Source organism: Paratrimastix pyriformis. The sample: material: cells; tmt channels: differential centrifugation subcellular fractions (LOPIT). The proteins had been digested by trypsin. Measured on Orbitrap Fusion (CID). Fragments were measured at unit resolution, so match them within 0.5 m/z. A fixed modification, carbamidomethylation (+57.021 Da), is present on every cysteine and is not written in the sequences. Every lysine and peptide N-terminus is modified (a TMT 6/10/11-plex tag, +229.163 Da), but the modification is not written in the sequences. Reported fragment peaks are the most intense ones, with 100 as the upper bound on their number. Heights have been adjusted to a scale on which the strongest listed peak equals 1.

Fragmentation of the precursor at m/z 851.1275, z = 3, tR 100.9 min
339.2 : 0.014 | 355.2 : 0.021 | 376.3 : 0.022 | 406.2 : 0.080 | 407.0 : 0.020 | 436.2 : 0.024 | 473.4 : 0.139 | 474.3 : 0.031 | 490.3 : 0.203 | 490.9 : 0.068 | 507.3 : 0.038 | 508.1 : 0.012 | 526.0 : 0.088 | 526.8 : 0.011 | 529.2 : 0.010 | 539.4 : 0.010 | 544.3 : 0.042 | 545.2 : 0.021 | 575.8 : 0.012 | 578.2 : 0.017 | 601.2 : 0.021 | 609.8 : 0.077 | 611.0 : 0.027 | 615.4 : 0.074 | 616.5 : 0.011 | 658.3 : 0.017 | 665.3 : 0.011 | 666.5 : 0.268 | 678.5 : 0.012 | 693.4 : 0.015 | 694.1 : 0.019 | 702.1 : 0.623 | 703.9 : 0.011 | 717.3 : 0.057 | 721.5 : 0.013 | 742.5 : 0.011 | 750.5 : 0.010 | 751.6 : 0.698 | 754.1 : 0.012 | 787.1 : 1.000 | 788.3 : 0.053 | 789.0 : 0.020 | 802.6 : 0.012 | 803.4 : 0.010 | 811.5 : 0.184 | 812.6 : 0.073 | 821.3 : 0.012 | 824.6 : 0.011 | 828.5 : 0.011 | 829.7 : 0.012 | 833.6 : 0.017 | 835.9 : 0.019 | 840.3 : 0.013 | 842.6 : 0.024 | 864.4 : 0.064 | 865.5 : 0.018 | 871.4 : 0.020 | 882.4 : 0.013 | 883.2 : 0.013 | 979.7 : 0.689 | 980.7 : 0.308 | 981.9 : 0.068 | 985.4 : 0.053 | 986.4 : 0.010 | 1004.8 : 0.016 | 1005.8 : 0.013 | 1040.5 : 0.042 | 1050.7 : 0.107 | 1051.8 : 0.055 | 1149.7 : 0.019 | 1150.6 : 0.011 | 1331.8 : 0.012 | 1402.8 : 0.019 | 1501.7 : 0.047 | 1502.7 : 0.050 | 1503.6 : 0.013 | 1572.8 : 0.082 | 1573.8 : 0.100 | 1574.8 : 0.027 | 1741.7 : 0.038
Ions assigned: 376.3 [y1+ +K] | 473.4 [y2+ +P] | 615.4 [y4+ +AA] | 811.5 [y6+ +PV] | 406.2 [y6++] | 979.7 [y8+ +PA] | 490.3 [y8++] | 1050.7 [y9+ +A] | 526.0 [y9++] | 1149.7 [y10+ +V] | 864.4 [b6+] | 609.8 [b9++ +PQE] | 666.5 [b10++ +I] | 702.1 [b11++ +A] | 1501.7 [b12+ +V] | 751.6 [b12++] | 1572.8 [b13+ +A] | 787.1 [b13++] | 717.3 [b5-H2O+] | 474.3 [y2+ isotope] | 616.5 [y4+ isotope] | 812.6 [y6+ isotope] | 865.5 [b6+ isotope] | 980.7 [y8+ isotope] | 1051.8 [y9+ isotope] | 1150.6 [y10+ isotope] | 1502.7 [b12+ isotope]
Best hit: SEDSSEPQEIAVAPAPVAAPK (confidence 0.99)
Matched intensity: 81%
Source protein: Uncharacterized protein (PAPYR_6916, A0ABQ8ULB2)
Protein positions: 172-192
Species: Paratrimastix pyriformis
Order taken from the database: S1-E6, P7-E9, P14-A15, P16-V17